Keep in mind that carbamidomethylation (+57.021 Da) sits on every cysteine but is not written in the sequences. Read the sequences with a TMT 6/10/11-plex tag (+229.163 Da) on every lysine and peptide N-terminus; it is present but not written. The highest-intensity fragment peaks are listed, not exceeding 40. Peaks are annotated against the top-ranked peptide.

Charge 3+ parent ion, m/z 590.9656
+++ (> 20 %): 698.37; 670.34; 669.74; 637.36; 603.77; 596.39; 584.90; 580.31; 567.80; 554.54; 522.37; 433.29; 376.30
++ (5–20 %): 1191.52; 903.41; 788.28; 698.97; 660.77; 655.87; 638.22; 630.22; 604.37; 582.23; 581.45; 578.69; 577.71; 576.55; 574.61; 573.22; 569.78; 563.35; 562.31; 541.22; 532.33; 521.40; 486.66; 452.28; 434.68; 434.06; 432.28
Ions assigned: 376.30: y1; 433.29: y2; 434.68: y6++; 452.28: b6++; 532.33: b7++; 562.31: b3; 567.80: b8++; 580.31: y3; 581.45: y3 iso1; 596.39: b9++; 637.36: y4; 638.22: y4 iso1; 660.77: b10-H2O++; 669.74: b10++; 788.28: b5; 903.41: b6; 1191.52: b9
Candidates, best first:
1. FANPEDCAGFGK (prob. 99%)
PTMs: only the fixed ones
Formula: C73[13C]8H121N17[15N]2O23S
Monoisotopic mass: 1769.8813 Da
Precursor mass error: -3.5 ppm
Matched intensity: 56%
Source protein: Microsomal glutathione S-transferase 1 (Mgst1, P08011)
Position in protein: 44-55
Observed mass: 1769.875 Da
Cleavage: one end was not made by the enzyme
Order not fixed by the main ion series: F1-N3, P4-E5

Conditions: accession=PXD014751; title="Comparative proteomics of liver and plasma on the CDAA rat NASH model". The sample derives from Rattus norvegicus. Sample conditions: strain: Han Wistar (RjHan:WI); time: 12 weeks on diet; diet: CDAA and CSAA animals mixed in one TMT plex. The proteins were cleaved with trypsin. Mass spectrometer Orbitrap Fusion Lumos, fragmentation CID. Low-resolution MS/MS; allow 0.5 m/z on fragment masses.